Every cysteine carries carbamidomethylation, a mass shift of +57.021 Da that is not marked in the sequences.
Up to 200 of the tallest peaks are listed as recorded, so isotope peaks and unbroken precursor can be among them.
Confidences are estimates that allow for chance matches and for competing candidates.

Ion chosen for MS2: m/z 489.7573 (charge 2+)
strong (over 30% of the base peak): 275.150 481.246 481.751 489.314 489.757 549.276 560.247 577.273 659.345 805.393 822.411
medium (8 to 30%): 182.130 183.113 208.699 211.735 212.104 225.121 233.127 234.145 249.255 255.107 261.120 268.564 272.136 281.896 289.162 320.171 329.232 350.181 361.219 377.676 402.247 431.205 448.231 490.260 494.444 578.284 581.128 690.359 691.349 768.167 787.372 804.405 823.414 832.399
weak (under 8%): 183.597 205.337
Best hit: RYQELNR 0.90
Theoretical neutral mass: 977.5043 Da
Species: Leishmania mexicana
Matched peaks:
y2-NH3 272.136
y2 289.162
b2 320.171
y3 402.247
b3-NH3 431.205
b3 448.231
prec-NH3(2+) 481.246
prec-NH3(2+) isotope 481.751
prec(2+) 489.757
prec(2+) isotope 490.260
a4 549.276
b4-NH3 560.247
b4 577.273
y5 659.345
b5 690.359
b6-NH3 787.372
b6 804.405
y6-NH3 805.393
y6 822.411
y6 isotope 823.414

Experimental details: Origin (species): Leishmania mexicana MHOM/GT/2001/U1103. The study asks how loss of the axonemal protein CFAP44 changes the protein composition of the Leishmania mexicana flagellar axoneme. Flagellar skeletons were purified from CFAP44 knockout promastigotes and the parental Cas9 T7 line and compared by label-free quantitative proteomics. Recorded for this sample: strain: MHOM/GT/2001/U1103 Cas9 T7; material: flagellar skeletons (axonemes) of promastigotes; genotype: parental (Cas9 T7); extract: detergent- and salt-insoluble flagellar skeleton fraction. Proteolysis: trypsin. Note that the data were acquired on Q Exactive with HCD fragmentation.